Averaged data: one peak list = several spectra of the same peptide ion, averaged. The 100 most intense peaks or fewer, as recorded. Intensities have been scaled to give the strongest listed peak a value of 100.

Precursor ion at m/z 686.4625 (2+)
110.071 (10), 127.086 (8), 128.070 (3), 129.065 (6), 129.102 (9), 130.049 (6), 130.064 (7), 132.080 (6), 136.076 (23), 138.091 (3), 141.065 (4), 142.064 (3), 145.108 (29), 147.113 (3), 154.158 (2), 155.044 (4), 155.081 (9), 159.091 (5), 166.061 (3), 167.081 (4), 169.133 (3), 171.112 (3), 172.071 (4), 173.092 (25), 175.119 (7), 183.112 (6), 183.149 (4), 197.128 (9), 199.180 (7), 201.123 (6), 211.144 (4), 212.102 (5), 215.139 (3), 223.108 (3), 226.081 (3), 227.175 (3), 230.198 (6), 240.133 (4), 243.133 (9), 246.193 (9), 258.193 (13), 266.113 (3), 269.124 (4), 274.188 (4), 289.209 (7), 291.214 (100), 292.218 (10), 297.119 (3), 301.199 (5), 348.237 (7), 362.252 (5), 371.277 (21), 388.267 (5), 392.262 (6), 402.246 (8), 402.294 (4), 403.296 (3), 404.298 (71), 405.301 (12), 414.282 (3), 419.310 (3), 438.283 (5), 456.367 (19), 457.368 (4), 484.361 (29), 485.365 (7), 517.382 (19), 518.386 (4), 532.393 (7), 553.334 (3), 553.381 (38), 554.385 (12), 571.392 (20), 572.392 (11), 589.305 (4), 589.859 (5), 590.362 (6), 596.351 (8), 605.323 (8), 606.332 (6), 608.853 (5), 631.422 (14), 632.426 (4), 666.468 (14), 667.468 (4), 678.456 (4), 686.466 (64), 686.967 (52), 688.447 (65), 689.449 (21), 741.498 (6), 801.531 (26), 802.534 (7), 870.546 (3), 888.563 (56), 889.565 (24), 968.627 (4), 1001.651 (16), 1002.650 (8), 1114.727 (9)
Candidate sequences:
  [+144.1021]-ILISIGNILK[+144.1021]: 0.99
Modified residues: an iTRAQ 4-plex tag on the N-terminus and an iTRAQ 4-plex tag on K10 | Monoisotopic mass: 1370.9105 Da | Cleavages seen: 9 of 9
Peak annotations: 291.21 [y1 +K[+144.1021]], 404.30 [y2 +L], 517.38 [y3 +I], 631.42 [y4 +N], 688.45 [y5 +G], 801.53 [y6 +I], 888.56 [y7 +S], 1001.65 [y8 +I], 1114.73 [y9 +L], 258.19 [b1 +[+144.1021]-I], 371.28 [b2 +L], 484.36 [b3 +I], 571.39 [b4 +S], 741.50 [b6 +IG], 968.63 [b8 +NI], 274.19 [y1-NH3], 870.55 [y7-H2O], 553.38 [b4-H2O], 666.47 [b5-H2O], 230.20 [a1], 456.37 [a3], 686.47 [precursor^2], 171.11 [internal-IG], 172.07 [internal-GN], 183.11 [internal-IS-H2O], 199.18 [internal-LI-CO], 201.12 [internal-IS], 227.18 [internal-LI], 145.11 [cleaved tag], 292.22 [y1 M+1], 405.30 [y2 M+1], 457.37 [a3 M+1], 485.37 [b3 M+1], 518.39 [y3 M+1], 554.39 [b4-H2O M+1], 572.39 [b4 M+1], 632.43 [y4 M+1], 667.47 [b5-H2O M+1], 686.97 [precursor^2 M+1], 689.45 [y5 M+1], 802.53 [y6 M+1], 889.57 [y7 M+1], 1002.65 [y8 M+1]

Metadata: Sampled organism(s): Plasmodium falciparum. Dissociation method: HCD.